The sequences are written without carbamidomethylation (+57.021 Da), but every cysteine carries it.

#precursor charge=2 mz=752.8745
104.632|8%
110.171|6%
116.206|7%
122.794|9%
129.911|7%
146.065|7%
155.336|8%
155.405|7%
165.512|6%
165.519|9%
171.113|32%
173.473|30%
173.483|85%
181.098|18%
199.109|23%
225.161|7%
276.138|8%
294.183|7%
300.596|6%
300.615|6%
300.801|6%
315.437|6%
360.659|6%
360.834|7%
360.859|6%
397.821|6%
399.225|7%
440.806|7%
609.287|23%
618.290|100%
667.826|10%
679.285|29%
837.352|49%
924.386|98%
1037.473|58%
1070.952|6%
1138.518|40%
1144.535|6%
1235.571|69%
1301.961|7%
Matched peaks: 618.290 y12++, 924.386 y9, 1235.571 y12, 1037.473 y10, 837.352 y8, 1138.518 y11, 171.113 b2, 679.285 y6, 609.287 y12-H2O++, 199.109 internal PT, 181.098 internal PT-H2O, 667.826 y13++, 399.225 internal PTLS
Hits:
  IGVPTLSGTGAECSR, probability 99%
Chemical formula: C61H105N19O23S | Precursor mass error: -0.5 ppm | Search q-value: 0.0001 | Protein match: Alcohol dehydrogenase, iron-containing (DVU_0353, Q72F61) | Residues: 134-148 | Taxon: Nitratidesulfovibrio vulgaris

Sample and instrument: The sample is from Nitratidesulfovibrio vulgaris str. Hildenborough. Sample conditions: strain: Hildenborough DSM 644; material: whole cell pellet; treatment: no sulfamethoxazole; dose: 0 µM; medium: hydrogen, acetate, sulfate; time: day 31, late stationary phase; extract: tryptic digest of crude extract. Enzyme: trypsin. The fragmentation method was HCD, and the measurements were made on Orbitrap Fusion.